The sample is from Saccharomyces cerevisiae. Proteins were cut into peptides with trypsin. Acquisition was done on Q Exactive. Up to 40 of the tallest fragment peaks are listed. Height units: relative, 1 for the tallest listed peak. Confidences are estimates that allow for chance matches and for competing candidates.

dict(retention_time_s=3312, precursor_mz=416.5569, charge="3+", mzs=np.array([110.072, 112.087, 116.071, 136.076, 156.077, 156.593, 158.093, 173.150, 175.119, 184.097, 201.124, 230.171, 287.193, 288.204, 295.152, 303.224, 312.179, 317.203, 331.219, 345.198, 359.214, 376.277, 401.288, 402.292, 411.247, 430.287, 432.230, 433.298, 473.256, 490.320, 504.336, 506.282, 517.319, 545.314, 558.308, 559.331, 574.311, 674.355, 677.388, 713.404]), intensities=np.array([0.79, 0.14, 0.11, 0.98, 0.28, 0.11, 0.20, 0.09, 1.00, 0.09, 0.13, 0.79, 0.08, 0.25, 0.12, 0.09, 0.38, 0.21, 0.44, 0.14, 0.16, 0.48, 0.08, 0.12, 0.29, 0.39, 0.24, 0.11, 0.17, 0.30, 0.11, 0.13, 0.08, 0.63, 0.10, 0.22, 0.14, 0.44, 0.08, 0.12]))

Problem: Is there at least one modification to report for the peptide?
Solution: Yes, list a TMT 6/10/11-plex tag on the N-terminus.

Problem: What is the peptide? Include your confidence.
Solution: [TMT6plex]-TVEDYVHR
P(correct): 0.99

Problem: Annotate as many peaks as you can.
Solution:
175.119: y_1+
312.179: y_2+
156.593: y_2++
411.247: y_3+
574.311: y_4+
331.219: b_1+
430.287: b_2+
559.331: b_3+
674.355: b_4+
158.093: y_1-NH3+
295.152: y_2-NH3+
303.224: a_1+
402.292: a_2+
110.072: H immonium
112.087: R-NH3 immonium
136.076: Y immonium
230.171: tag ion

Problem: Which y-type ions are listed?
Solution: y1, y2, y3 and y4.

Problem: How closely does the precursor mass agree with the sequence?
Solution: Error -1.6 ppm vs. calculated m/z 416.5576.

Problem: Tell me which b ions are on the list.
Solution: b1, b2, b3 and b4.

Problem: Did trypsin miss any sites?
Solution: No site was missed.